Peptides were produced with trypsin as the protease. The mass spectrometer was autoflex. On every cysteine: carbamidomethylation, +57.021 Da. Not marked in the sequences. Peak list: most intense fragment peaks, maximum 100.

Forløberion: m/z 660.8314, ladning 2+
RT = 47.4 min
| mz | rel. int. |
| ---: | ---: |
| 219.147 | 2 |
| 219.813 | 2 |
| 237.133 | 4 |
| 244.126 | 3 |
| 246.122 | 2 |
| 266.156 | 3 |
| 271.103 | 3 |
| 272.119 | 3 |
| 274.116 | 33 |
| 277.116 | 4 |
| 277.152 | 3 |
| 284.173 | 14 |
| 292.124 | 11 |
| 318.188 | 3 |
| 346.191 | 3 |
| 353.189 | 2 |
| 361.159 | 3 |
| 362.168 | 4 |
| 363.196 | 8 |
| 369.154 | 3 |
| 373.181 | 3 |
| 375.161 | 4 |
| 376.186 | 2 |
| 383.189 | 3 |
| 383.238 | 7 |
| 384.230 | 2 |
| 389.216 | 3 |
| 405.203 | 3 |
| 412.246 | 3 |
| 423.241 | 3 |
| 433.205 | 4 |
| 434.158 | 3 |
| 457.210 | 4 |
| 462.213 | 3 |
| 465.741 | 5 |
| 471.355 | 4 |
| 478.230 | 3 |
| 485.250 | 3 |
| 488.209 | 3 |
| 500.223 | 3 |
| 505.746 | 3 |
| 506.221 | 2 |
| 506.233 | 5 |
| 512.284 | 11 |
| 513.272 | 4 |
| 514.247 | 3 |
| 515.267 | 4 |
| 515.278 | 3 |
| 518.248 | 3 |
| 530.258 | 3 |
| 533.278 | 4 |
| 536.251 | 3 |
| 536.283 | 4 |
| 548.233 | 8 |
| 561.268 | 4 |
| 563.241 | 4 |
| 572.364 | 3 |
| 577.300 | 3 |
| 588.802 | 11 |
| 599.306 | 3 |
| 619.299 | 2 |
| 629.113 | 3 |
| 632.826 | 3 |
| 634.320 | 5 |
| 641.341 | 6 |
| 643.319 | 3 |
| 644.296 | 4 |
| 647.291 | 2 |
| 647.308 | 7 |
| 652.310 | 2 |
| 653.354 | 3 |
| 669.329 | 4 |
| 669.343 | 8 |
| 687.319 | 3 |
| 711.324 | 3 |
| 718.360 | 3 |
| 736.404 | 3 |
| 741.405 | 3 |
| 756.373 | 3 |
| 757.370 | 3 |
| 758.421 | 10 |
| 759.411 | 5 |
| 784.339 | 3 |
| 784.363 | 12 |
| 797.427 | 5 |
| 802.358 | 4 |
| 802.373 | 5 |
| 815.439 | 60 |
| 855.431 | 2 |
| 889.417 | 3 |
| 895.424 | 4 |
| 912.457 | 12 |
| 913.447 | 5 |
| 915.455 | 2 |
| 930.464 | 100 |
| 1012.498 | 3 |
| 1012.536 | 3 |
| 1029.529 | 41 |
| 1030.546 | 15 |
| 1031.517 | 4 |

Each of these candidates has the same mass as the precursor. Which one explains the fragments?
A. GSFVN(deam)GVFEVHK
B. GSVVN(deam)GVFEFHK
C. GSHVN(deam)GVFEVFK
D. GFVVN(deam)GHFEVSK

Which one? A, GSFVN(deam)GVFEVHK.

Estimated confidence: 0.99
Annotation: 930.464: y8, 815.439: y7, 1029.529: y9, 274.116: b3-H2O, 284.173: y2, 912.457: y8-H2O, 292.124: b3, 512.284: y4, 588.802: y10++, 758.421: y6, 383.238: y3, 641.341: y5-H2O, 913.447: y8-NH3, 797.427: y7-H2O, 465.741: y8++, 362.168: internal-FVN(deam), 515.267: y9++, 644.296: b7-H2O, 237.133: internal-VH, 563.241: b6, 433.205: internal-GVFE, 277.116: internal-FE, 488.209: b5-H2O, 373.181: b4-H2O, 478.230: a5, 1012.498: y9-NH3, 741.405: y6-NH3, 376.186: internal-VFE, 506.221: b5, 652.310: prec-NH3++